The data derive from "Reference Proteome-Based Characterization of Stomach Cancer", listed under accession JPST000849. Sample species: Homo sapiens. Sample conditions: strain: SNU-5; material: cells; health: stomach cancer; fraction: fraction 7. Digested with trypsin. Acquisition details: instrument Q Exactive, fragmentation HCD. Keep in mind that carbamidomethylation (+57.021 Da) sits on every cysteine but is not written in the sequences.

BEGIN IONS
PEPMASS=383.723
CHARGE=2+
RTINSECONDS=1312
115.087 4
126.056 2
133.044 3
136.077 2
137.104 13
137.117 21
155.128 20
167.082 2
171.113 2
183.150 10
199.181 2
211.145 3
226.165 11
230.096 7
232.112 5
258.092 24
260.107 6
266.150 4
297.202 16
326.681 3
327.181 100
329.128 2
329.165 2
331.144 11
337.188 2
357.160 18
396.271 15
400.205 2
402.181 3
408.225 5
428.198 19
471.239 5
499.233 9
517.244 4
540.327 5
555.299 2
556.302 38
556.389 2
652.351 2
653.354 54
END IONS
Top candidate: LPCVAAK(+8), near certain, 99%
Mods: a heavy SILAC label on K7 | Molecular formula: C27[13C]6H59N7[15N]2O9S | Theoretical neutral mass: 765.4298 Da | Matched intensity: 86% | Cleavages seen: 6 of 6 | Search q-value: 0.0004 | Protein match: Citrate synthase, mitochondrial (CS, O75390) | Taxon: Homo sapiens | Measured neutral mass: 765.431 Da | Stretches of unproven order: none
Fragment assignments:
- 133.044: imm(C(cam))
- 137.117: y1-H2O+
- 155.128: y1+
- 171.113: internal VA
- 183.150: a2+
- 211.145: b2+
- 226.165: y2+
- 230.096: internal PC-CO
- 232.112: internal CV-CO
- 258.092: internal PC
- 260.107: internal CV
- 297.202: y3+
- 327.181: y6++
- 331.144: internal CVA
- 357.160: internal PCV
- 396.271: y4+
- 402.181: internal CVAA
- 428.198: internal PCVA
- 499.233: internal PCVAA
- 556.302: y5+
- 653.354: y6+